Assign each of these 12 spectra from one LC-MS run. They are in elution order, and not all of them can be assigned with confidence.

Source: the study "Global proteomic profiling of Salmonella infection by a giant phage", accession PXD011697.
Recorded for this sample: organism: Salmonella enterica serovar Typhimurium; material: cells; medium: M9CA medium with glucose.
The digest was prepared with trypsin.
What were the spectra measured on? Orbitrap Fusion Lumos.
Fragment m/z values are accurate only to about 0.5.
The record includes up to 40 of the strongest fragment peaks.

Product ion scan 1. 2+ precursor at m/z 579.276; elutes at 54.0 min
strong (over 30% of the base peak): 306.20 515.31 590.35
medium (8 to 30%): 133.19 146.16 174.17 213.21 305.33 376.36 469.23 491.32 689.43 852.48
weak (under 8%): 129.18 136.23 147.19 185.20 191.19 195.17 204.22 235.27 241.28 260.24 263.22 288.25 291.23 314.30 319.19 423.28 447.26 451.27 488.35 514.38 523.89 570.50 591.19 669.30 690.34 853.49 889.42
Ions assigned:
- y1, 147.19
- y2, 204.22
- y3, 305.33
- y4, 376.36
- y5, 491.32
- y6, 590.35
- y7, 689.43
- y8, 852.48
- b2, 306.20
- b3, 469.23
- b7, 853.49
- y1-H2O, 129.18
- b3-H2O, 451.27
- p-H2O++, 570.50
- imm. Y, 136.23
- y6 13C, 591.19
- y7 13C, 690.34
Possible peptides:
1) DW[Trp->Kynurenin]YVVDATGK [strong]
Chemical formula: C52H76N12O18 | Calculated monoisotopic mass: 1156.5401 Da | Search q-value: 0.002

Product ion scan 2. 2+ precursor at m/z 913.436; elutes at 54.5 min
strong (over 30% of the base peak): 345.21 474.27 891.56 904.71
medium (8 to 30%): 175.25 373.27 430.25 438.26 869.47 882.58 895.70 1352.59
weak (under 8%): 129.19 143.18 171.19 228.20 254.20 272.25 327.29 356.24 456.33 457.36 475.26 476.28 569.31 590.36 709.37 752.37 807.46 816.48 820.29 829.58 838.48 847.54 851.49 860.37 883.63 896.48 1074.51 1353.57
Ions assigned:
- y1, 175.25
- y3, 373.27
- y4, 474.27
- y6, 752.37
- b2, 171.19
- b3, 272.25
- b10, 1074.51
- b12, 1352.59
- y3-NH3, 356.24
- y4-H2O, 456.33
- b3-H2O, 254.20
- b8-NH3, 807.46
- a2, 143.18
- p-H2O++, 904.71
- y4 13C, 475.26
- b12 13C, 1353.57
Possible peptides:
1) GITINTSHVEYDTPTR with a sodium ion in place of a proton (+21.982 Da); the site is not settled [weak]

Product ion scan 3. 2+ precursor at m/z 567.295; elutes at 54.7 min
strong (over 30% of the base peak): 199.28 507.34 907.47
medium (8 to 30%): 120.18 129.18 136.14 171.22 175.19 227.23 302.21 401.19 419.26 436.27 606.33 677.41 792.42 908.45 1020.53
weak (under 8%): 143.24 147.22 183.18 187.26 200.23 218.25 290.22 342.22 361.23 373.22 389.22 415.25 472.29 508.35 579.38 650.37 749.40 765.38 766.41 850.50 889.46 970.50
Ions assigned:
- y1, 147.22
- y2, 218.25
- y3, 436.27
- y4, 507.34
- y5, 606.33
- y6, 677.41
- y7, 792.42
- y8, 907.47
- y9, 1020.53
- b2, 227.23
- b3, 342.22
- y1-H2O, 129.18
- y3-NH3, 419.26
- y8-H2O, 889.46
- b9-NH3, 970.50
- a2, 199.28
- y4 13C, 508.35
- y8 13C, 908.45
Possible peptides:
1) LIDDAVAW[Dioxidation]AK [strong]
Chemical formula: C51H80N12O17 | Calculated monoisotopic mass: 1132.5764 Da | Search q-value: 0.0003

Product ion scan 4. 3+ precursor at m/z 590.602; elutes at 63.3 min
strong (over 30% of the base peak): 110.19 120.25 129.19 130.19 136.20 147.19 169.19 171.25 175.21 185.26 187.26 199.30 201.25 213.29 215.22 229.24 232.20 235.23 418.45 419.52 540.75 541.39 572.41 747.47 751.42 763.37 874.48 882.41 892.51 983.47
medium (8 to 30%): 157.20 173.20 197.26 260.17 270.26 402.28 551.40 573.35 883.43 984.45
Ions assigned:
- y1, 175.21
- y3, 402.28
- y4++, 270.26
- y7, 874.48
- b2, 260.17
- y1-H2O, 157.20
- a2, 232.20
- b5 or y9-H2O++, 551.40
- imm. H, 110.19
- imm. F, 120.25
- imm. Y, 136.20
Possible peptides:
1) C[Carbamidomethyl]VSFGVNMGDYHLNR with an M+1 precursor [weak]

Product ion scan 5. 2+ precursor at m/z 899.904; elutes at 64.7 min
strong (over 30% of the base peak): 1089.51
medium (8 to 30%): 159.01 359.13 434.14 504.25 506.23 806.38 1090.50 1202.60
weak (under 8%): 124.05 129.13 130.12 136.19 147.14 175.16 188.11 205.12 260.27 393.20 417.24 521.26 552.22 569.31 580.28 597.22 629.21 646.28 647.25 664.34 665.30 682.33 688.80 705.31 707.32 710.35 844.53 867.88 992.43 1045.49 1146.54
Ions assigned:
- y1, 175.16
- y3, 521.26
- y5, 705.31
- y6, 806.38
- y8, 992.43
- y9, 1089.51
- y10, 1202.60
- b2, 205.12
- b4, 434.14
- b5, 597.22
- b6, 710.35
- y3-NH3, 504.25
- b4-NH3, 417.24
- b5-NH3, 580.28
- a5, 569.31
- a6, 682.33
- imm. Y, 136.19
- y9 13C, 1090.50
Possible peptides:
1) GM[Oxidation]NDYLPGETAIW[Dioxidation]QR [moderate]
2) GM[Oxidation]NDYLPGETALW[Dioxidation]QR [very weak]
The sequence fits with Ile and with Leu.

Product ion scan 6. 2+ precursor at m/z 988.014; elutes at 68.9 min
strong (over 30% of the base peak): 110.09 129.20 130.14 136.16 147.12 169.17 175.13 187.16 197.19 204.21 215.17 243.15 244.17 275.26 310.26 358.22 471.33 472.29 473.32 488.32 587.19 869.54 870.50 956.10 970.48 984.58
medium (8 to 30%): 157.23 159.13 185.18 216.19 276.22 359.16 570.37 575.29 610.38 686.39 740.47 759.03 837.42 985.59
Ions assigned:
- y1, 147.12
- y2, 204.21
- y3, 275.26
- y5, 471.33
- y7, 740.47
- y8, 869.54
- y9, 984.58
- b2, 243.15
- a2, 215.17
- a6, 686.39
- imm. Y, 136.16
- y9 13C, 985.59
Possible peptides:
1) IELDQDYIDERLPVAGK with an M+1 precursor [very strong]
Chemical formula: C87H140N22O30 | Calculated monoisotopic mass: 1973.0106 Da | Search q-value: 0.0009

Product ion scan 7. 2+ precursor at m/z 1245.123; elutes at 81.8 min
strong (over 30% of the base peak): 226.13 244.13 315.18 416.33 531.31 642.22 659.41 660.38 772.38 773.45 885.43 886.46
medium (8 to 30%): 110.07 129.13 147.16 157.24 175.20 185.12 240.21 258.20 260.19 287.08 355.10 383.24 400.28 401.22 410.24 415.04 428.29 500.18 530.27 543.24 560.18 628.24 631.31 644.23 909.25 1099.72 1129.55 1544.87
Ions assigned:
- y1, 147.16
- y2, 260.19
- y4, 416.33
- y5, 531.31
- y6, 660.38
- y7, 773.45
- y8, 886.46
- y10, 1099.72
- y14, 1544.87
- b3, 244.13
- b4, 315.18
- b5, 428.29
- b6, 543.24
- y1-H2O, 129.13
- b3-H2O, 226.13
- b5-H2O, 410.24
- a5, 400.28
Possible peptides:
1) GSVAIDDEGTPGQYNVLIEN[Deamidated]GVLK [strong]
Chemical formula: C108H173N27O40 | Calculated monoisotopic mass: 2488.2333 Da | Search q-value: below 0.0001

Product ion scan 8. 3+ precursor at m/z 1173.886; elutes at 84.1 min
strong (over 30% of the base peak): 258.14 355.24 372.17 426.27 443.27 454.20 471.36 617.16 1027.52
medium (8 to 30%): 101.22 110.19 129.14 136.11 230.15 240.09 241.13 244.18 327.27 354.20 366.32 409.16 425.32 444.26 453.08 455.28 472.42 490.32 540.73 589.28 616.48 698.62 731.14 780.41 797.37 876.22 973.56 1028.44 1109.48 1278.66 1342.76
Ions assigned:
- y6++, 366.32
- y10, 1027.52
- y13, 1342.76
- b2, 258.14
- b3, 372.17
- b4, 471.36
- b6, 797.37
- y1-H2O, 129.14
- b2-H2O, 240.09
- b3-H2O, 354.20
- b3-NH3, 355.24
- b4-NH3, 454.20
- b6-NH3, 780.41
- a2, 230.15
- a4, 443.27
- imm. H, 110.19
- imm. Y, 136.11
- y10 13C, 1028.44
Possible peptides:
1) QENVYYYITTLNENYHMPAM[Oxidation]PAGAEEGIRK with an M+1 precursor [weak]
2) QENVYYYITTLNENYHM[Oxidation]PAMPAGAEEGIRK with an M+1 precursor [very weak]
The peaks do not settle the modification site.

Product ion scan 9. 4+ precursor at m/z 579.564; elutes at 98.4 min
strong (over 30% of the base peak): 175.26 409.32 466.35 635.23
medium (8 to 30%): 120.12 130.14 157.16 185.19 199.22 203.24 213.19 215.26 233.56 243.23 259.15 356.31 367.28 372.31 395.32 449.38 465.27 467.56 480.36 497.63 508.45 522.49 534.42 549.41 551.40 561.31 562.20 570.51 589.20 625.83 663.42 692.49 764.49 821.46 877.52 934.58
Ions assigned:
- y1, 175.26
- y3, 466.35
- y5, 692.49
- y6, 821.46
- y7, 934.58
- y9++, 589.20
- b2, 203.24
- b10++, 570.51
- b11++, 635.23
- y1-H2O, 157.16
- b2-H2O or y2++, 185.19
- b8++ or y3-NH3, 449.38
Possible peptides:
1) TTNTHTLQIEEILELLPH[Carbamidomethyl]R [weak]
2) TTNTH[Carbamidomethyl]TLQIEEILELLPHR [very weak]
3) TTNTHTLQIEEILE[Carbamidomethyl]LLPHR [very weak]
The peaks do not settle the modification site.

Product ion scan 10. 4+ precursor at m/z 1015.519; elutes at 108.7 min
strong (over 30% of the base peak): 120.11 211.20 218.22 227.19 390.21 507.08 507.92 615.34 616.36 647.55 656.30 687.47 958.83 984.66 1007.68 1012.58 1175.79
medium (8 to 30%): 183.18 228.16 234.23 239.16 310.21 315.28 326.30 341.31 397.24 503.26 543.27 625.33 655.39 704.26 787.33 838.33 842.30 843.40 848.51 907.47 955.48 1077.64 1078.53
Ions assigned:
- y2, 234.23
- y4, 390.21
- y5, 503.26
- y6, 616.36
- y7, 687.47
- y10, 1012.58
- y10++, 507.08
- b12++, 656.30
- y3-H2O, 315.28
- b2-H2O, 239.16
- b3-H2O, 310.21
- imm. F, 120.11
Possible peptides:
1) [Acetyl]-LTAGEM[Oxidation]QGGC[Carbamidomethyl]FTISSIGGLGTTHFAPIVNAPEVAILGVSK [very weak]

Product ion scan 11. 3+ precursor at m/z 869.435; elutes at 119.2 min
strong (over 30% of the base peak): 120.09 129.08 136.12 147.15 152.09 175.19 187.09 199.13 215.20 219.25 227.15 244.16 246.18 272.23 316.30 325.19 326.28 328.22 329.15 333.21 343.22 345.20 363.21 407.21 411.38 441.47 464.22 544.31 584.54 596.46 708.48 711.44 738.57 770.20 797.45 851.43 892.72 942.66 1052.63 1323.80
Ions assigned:
- y1, 147.15
- y2, 246.18
- y3, 345.20
- y7, 797.45
- y10, 1052.63
- y14++, 711.44
- y18++, 892.72
- b3, 333.21
- b4, 464.22
- y1-H2O, 129.08
- imm. F, 120.09
Possible peptides:
1) M[Oxidation]ANMC[Carbamidomethyl]VVSGFAVNGVAALHSDLVVK with an M+1 precursor [moderate]
2) M[Oxidation]ANMC[Carbamidomethyl]VVSGFAVN[Deamidated]GVAALHSDLVVK [very weak]
The extra dalton could be deamidation or an isotope peak.

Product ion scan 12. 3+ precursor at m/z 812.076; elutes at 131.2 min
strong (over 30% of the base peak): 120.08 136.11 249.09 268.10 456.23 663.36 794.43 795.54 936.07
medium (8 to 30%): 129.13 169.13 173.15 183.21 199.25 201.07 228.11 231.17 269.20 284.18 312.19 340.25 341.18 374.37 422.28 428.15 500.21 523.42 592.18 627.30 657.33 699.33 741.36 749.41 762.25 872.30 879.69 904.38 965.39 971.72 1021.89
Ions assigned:
- y3, 422.28
- y4++, 268.10
- y5, 592.18
- y6, 663.36
- y7, 762.25
- y14+++, 500.21
- y16++, 879.69
- y17++, 936.07
- y18++, 971.72
- y19++, 1021.89
- a2, 249.09
- y14++ or b13-H2O++, 749.41
- imm. F, 120.08
Possible peptides:
1) EFNTAIIM[Oxidation]ITHDLGVVAGIC[Carbamidomethyl]DK with an M+1 precursor [strong]
Chemical formula: C106H173N27O34S2 | Calculated monoisotopic mass: 2432.2080 Da | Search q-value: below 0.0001